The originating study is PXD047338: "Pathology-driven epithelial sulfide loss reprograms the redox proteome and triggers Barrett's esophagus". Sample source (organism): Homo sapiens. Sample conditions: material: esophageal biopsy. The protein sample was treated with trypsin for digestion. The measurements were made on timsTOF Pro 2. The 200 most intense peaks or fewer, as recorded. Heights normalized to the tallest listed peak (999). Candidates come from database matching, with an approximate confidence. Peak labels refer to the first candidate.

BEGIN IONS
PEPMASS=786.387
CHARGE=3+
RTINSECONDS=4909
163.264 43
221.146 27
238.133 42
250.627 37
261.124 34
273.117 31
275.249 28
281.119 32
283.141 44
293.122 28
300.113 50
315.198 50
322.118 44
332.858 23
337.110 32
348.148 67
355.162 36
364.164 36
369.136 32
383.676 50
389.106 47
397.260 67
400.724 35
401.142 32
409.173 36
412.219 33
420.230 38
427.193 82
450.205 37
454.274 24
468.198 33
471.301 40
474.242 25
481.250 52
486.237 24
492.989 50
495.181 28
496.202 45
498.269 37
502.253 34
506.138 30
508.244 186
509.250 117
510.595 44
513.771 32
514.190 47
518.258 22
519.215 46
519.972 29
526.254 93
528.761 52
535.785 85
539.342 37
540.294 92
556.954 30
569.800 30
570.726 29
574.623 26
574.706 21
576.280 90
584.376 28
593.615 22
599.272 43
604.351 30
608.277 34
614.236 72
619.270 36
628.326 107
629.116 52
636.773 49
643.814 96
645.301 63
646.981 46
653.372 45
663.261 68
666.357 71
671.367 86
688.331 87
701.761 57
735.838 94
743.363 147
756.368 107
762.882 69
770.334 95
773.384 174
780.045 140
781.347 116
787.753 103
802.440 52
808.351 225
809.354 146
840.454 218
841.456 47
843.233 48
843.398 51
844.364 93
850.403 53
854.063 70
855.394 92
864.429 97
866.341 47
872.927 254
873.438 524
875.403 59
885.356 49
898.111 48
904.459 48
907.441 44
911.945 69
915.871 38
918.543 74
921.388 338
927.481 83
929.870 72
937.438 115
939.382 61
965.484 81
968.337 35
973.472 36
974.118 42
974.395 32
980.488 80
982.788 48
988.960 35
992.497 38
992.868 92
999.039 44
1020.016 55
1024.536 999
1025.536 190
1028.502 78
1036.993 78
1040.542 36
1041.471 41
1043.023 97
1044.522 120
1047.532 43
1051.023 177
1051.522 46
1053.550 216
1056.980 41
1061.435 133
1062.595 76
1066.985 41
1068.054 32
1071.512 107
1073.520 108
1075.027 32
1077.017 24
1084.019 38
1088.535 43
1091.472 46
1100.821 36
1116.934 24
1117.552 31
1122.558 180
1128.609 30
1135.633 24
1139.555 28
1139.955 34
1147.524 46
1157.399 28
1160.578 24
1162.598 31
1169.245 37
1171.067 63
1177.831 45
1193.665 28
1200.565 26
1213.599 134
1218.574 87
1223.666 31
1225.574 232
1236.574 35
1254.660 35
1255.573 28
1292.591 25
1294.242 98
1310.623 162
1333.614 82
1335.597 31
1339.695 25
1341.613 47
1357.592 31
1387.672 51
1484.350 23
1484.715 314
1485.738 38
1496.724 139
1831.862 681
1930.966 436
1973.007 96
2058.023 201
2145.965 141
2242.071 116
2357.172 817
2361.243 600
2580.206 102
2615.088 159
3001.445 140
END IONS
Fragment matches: y3 at 397.260, y8 at 840.454, y9 at 927.481, y10 at 1024.536, y11 at 1139.555, y12^2 at 643.814, y13 at 1387.672, y14 at 1484.715, y16^2 at 872.927, y17 at 1831.862, y18 at 1930.966, y21^2 at 1073.520, b6 at 427.193, b7 at 526.254, b12 at 1071.512, b13 at 1218.574, b14 at 1333.614, y8-NH3^2 at 412.219, y11-NH3 at 1122.558, y16-NH3^2 at 864.429, y17-H2O^2 at 907.441, y19-H2O^2 at 992.497, b6-H2O at 409.173, b7-H2O at 508.244, b10-H2O at 855.394, b13-H2O at 1200.565, b7-H2O isotope at 509.250, y8 isotope at 841.456, y10 isotope at 1025.536
Proposed peptide: GGPGSAVSPYPTFN(+0.98)PSSDVAALHK, 98%
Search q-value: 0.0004; From protein: Annexin A1 (ANXA1, P04083); Residues whose order the peaks leave open: G1-P3, G4-A6, P9-Y10, S17-A21, L22-K24